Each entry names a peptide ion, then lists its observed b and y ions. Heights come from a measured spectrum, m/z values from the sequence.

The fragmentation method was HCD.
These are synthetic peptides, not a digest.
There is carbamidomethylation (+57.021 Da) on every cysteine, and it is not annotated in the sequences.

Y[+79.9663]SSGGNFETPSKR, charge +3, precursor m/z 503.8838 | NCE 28
175.119=6 [y1]
244.153=6 [y4(2+)]
294.677=5 [y5(2+)]
331.069=14 [b2]
390.246=3 [y3]
418.101=4 [b3]
432.732=8 [y7(2+)]
487.299=36 [y4]
489.754=10 [y8(2+)]
518.265=16 [y9(2+)]
546.775=43 [y10(2+)]
588.346=27 [y5]
590.291=100 [y11(2+)]
633.807=42 [y12(2+)]
717.389=27 [y6]
864.457=14 [y7]
978.500=2 [y8]
1035.522=1 [y9]

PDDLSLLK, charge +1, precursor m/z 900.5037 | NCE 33
147.113=10 [y1]
213.087=10 [b2]
260.197=12 [y2]
328.114=100 [b3]
373.281=18 [y3]
441.198=47 [b4]
460.313=29 [y4]
528.230=52 [b5]
573.397=25 [y5]
641.314=45 [b6]
688.424=24 [y6]
754.398=12 [b7]
803.451=7 [y7]

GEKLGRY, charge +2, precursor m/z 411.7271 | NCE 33
182.081=5 [y1]
187.071=9 [b2]
315.166=2 [b3]
318.695=15 [y5(2+)]
321.190=2 [b6(2+)]
338.182=2 [y2]
383.216=1 [y6(2+)]
395.204=58 [y3]
428.250=5 [b4]
508.288=100 [y4]
636.383=38 [y5]

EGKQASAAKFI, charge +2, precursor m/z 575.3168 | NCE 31
279.170=100 [y2]
301.151=10 [b6(2+)]
315.166=10 [b3]
407.265=29 [y3]
436.235=14 [b9(2+)]
443.225=24 [b4]
478.302=5 [y4]
482.285=24 [y9(2+)]
509.769=71 [b10(2+)]
510.795=14 [y10(2+)]
514.262=14 [b5]
601.294=5 [b6]
636.372=19 [y6]
672.331=14 [b7]
743.368=43 [b8]
835.467=14 [y8]
871.463=48 [b9]

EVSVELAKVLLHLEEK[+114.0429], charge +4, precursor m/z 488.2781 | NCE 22
229.118=3 [b2]
261.156=2 [y1]
431.922=3 [y10(3+)]
441.738=2 [y6(2+)]
469.617=8 [y11(3+)]
498.280=2 [y7(2+)]
512.631=41 [y12(3+)]
545.654=15 [y13(3+)]
547.814=2 [y8(2+)]
574.665=100 [y14(3+)]
607.688=3 [y15(3+)]
647.380=2 [y10(2+)]
703.922=1 [y11(2+)]
768.443=3 [y12(2+)]

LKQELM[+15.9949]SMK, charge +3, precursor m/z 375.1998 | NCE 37
147.113=100 [y1]
242.186=25 [b2]
250.147=3 [b4(2+)]
278.153=34 [y2]
365.185=46 [y3]
370.245=29 [b3]
499.287=21 [b4]
512.221=25 [y4]
625.305=5 [y5]
754.347=4 [y6]

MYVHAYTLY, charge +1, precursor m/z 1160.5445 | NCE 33
182.081=1 [y1]
295.111=26 [b2]
295.165=3 [y2]
394.180=7 [b3]
531.238=67 [b4]
602.276=100 [b5]
765.339=31 [b6]
767.372=15 [y6]
866.387=17 [b7]
979.471=6 [b8]

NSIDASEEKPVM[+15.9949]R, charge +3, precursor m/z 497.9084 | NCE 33
175.119=7 [y1]
202.082=25 [b2]
259.641=6 [y4(2+)]
315.166=7 [b3]
322.154=2 [y2]
323.689=3 [y5(2+)]
388.210=5 [y6(2+)]
421.223=3 [y3]
452.731=5 [y7(2+)]
496.247=30 [y8(2+)]
518.276=57 [y4]
531.766=42 [y9(2+)]
589.280=100 [y10(2+)]
645.822=32 [y11(2+)]
689.338=13 [y12(2+)]
775.413=11 [y6]
904.456=4 [y7]
991.488=5 [y8]
1062.525=2 [y9]
1177.552=2 [y10]

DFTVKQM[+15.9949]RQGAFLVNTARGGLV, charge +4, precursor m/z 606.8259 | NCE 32
118.086=54 [y1]
231.170=5 [y2]
263.103=22 [b2]
337.203=3 [y7(2+)]
364.150=38 [b3]
394.225=3 [y8(2+)]
403.201=1 [b10(3+)]
463.219=7 [b4]
501.314=12 [y5]
511.758=1 [b8(2+)]
569.310=2 [y16(3+)]
572.352=50 [y6]
575.787=2 [b9(2+)]
591.314=3 [b5]
604.298=4 [b10(2+)]
618.317=3 [b16(3+)]
637.864=2 [y13(2+)]
639.817=31 [b11(2+)]
673.399=49 [y7]
694.030=2 [b18(3+)]
713.351=80 [b12(2+)]
719.372=3 [b6]
721.400=3 [y20(3+)]
732.044=19 [b20(3+)]
769.739=13 [b21(3+)]
769.893=51 [b13(2+)]
770.423=88 [y21(3+)]
787.442=100 [y8]
819.427=10 [b14(2+)]
876.448=5 [b15(2+)]
886.510=7 [y9]
1097.563=3 [b20(2+)]

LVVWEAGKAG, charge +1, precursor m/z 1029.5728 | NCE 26
213.160=15 [b2]
275.171=9 [y3]
312.228=22 [b3]
332.193=20 [y4]
403.230=40 [y5]
498.307=21 [b4]
532.273=27 [y6]
627.350=31 [b5]
698.387=32 [b6]
718.352=42 [y7]
755.409=22 [b7]
817.420=31 [y8]
883.504=36 [b8]
954.541=100 [b9]

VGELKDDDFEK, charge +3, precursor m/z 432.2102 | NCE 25
147.113=4 [y1]
157.097=4 [b2]
276.155=1 [y2]
423.224=4 [y3]
448.703=4 [y7(2+)]
505.245=13 [y8(2+)]
538.251=2 [y4]
569.767=5 [y9(2+)]
598.278=100 [y10(2+)]
653.278=2 [y5]
768.305=8 [y6]
896.400=5 [y7]
1009.484=2 [y8]

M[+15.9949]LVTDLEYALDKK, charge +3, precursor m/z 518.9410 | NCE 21
147.113=2 [y1]
261.127=20 [b2]
275.208=22 [y2]
287.682=2 [y5(2+)]
360.195=12 [b3]
369.213=13 [y6(2+)]
390.235=2 [y3]
433.735=2 [y7(2+)]
490.277=10 [y8(2+)]
503.319=7 [y4]
547.790=8 [y9(2+)]
574.356=9 [y5]
576.270=7 [b5]
598.314=54 [y10(2+)]
647.848=100 [y11(2+)]
689.354=6 [b6]
704.390=16 [y12(2+)]
737.419=10 [y6]
818.396=8 [b7]
866.462=2 [y7]
981.460=3 [b8]
1052.497=2 [b9]